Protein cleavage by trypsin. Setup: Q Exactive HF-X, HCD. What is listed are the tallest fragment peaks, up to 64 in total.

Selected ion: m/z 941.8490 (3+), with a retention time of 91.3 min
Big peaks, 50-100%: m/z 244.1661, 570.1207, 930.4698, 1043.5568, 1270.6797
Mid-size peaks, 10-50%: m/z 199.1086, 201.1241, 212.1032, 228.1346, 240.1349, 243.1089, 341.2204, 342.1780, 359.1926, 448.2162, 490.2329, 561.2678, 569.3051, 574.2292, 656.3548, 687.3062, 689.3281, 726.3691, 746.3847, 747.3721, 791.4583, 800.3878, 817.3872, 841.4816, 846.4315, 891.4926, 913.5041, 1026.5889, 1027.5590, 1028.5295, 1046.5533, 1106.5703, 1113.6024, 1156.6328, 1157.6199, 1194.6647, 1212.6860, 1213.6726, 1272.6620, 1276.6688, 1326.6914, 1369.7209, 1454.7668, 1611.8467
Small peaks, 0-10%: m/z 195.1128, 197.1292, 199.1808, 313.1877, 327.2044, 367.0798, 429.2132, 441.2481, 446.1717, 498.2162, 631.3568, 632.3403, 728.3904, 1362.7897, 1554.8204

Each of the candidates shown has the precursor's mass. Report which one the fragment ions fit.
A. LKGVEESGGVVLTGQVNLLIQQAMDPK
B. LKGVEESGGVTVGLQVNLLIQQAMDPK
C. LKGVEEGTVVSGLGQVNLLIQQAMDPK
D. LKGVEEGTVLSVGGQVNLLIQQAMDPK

It is D, LKGVEEGTVLSVGGQVNLLIQQAMDPK. Matches (b and y ions) = 14 for A, 13 for B, 14 for C and 18 for D.

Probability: 99%
Peak assignments:
244.1661  y2
359.1926  y3
490.2329  y4
561.2678  y5
689.3281  y6
817.3872  y7
930.4698  y8
1043.5568  y9
1156.6328  y10
1270.6797  y11
1554.8204  y14
1611.8467  y15
656.3548  b6
913.5041  b9
1026.5889  b10
1113.6024  b11
1212.6860  b12
1454.7668  b15
1194.6647  b12-H2O
201.1241  internal TV
228.1346  internal QV
243.1089  internal GGQ
327.2044  internal VNL
341.2204  internal NLL
342.1780  internal QVN
441.2481  internal IQQA
446.1717  internal QAMD